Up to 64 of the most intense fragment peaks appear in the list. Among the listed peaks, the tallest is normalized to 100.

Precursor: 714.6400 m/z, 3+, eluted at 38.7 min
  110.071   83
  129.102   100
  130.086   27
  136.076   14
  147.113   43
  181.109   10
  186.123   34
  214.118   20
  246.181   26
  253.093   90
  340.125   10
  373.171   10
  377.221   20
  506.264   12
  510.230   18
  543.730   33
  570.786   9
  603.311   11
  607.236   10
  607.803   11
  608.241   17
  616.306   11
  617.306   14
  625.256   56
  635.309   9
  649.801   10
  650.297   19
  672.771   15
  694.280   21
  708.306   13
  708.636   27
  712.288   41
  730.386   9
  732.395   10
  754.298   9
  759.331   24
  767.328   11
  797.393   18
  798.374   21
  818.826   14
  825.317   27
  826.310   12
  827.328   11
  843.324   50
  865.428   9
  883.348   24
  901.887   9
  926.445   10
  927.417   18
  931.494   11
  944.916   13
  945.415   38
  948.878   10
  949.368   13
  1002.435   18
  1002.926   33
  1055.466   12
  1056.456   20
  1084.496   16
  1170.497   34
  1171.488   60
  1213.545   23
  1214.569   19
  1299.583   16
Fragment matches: 110.071 is immonium H, 129.102 is y1-H2O, 130.086 is y1-NH3, 136.076 is immonium Y, 147.113 is y1, 246.181 is y2, 253.093 is b2, 340.125 is b3, 373.171 is internal-KDE, 377.221 is y3, 506.264 is y4, 510.230 is b5, 543.730 is b10^2+, 608.241 is b11^2+, 617.306 is y5-H2O, 625.256 is b6, 635.309 is y5, 650.297 is y10^2+, 672.771 is b12^2+, 694.280 is b7-H2O, 708.636 is p-H2O^3+, 712.288 is b7, 754.298 is b13^2+, 759.331 is y12^2+, 798.374 is y6, 818.826 is b14^2+, 825.317 is b8-H2O, 843.324 is b8, 883.348 is b15^2+, 901.887 is y15^2+, 927.417 is y7, 945.415 is y16^2+, 948.878 is b16^2+, 1002.926 is y17^2+, 1056.456 is y8, 1171.488 is y9, 1299.583 is y10
Top hit: HDSGLDSMKDEEYEQ(deam)MVK
Match confidence: secure, 99%
Modified residues: deamidation on Q15 | Elemental formula: C88H136N22O36S2 | Monoisotopic mass: 2140.8929 Da | Mass error: +2.5 ppm | Species: Homo sapiens | Residues whose order the peaks leave open: G4-L5

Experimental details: Source species: Homo sapiens. The peptides result from digestion with trypsin. Fragmentation was done with HCD.